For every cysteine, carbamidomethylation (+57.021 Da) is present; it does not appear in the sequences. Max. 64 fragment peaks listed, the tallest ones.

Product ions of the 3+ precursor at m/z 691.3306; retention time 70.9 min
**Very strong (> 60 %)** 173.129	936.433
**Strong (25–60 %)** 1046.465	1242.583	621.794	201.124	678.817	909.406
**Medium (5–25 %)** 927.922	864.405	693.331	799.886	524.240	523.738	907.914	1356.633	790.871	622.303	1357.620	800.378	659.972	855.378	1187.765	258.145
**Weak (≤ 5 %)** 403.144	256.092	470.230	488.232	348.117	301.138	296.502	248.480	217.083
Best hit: SLGSEEINPVHTDNFQER
Confidence in the match: very strong
Calculated monoisotopic mass: 2070.9607 Da
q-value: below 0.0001
Protein match: Fractalkine (Cx3cl1, O35188)
Location: 259-276
Observed mass: 2070.970 Da
Identified fragments: [(693.331, "y5"), (909.406, "y7"), (1046.465, "y8"), (523.738, "y8^2+"), (1242.583, "y10"), (621.794, "y10^2+"), (1356.633, "y11"), (678.817, "y11^2+"), (799.886, "y13^2+"), (864.405, "y14^2+"), (907.914, "y15^2+"), (936.433, "y16^2+"), (201.124, "b2"), (258.145, "b3"), (790.871, "y13-H2O^2+"), (927.922, "y16-NH3^2+"), (173.129, "a2"), (217.083, "internal SE"), (403.144, "internal GSEE"), (524.240, "y8^2+ isotope")]

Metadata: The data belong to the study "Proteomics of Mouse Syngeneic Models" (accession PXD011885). The sample material stems from Mus musculus. Recorded for this sample: strain: EMT6; tumor type: breast cancer; extract: membrane-enriched fraction. Cleavage enzyme: trypsin. Spectra from Q Exactive, fragmentation method HCD.